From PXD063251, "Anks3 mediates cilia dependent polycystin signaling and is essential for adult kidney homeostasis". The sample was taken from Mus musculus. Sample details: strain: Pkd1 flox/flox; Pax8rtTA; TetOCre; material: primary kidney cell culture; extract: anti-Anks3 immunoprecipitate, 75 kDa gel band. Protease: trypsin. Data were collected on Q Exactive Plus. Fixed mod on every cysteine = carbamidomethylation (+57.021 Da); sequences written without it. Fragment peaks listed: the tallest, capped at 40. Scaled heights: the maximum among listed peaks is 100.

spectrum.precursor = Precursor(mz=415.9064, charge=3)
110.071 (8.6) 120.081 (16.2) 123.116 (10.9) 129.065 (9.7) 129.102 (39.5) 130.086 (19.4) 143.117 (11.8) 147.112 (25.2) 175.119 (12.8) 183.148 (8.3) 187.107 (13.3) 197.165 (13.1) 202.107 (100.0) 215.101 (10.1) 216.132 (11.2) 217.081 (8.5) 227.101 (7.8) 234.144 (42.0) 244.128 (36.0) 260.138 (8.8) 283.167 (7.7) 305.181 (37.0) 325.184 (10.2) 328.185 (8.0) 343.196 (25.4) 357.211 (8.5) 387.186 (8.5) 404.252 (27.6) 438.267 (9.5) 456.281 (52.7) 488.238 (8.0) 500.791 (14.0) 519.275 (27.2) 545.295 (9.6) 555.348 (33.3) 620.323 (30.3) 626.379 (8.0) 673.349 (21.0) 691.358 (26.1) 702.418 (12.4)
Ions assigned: 147.11: y1; 234.14: y2; 305.18: y3; 404.25: y4; 519.28: y5; 260.14: y5^2; 620.32: y6; 691.36: y7; 244.13: b2; 343.20: b3; 456.28: b4; 555.35: b5; 626.38: b6; 129.10: y1-H2O; 130.09: y1-NH3; 673.35: y7-H2O; 227.10: b2-NH3; 325.18: b3-H2O; 438.27: b4-H2O; 216.13: a2; 187.11: internal DV-CO; 215.10: internal DV; 217.08: internal TD; 328.19: internal DVL; 387.19: internal VATD
Interpretation: KDVLVATDVASK (very high)
Molecular formula: C54H96N14O19
Calculated mass: 1244.6976 Da
Precursor mass error: -0.2 ppm
Share of listed intensity explained: 68%
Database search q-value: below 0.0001
Source protein: Probable ATP-dependent RNA helicase DDX41 (Ddx41, Q91VN6)
Protein's organism: Mus musculus
Observed mass: 1244.697 Da
Stretches of unproven order: K1-D2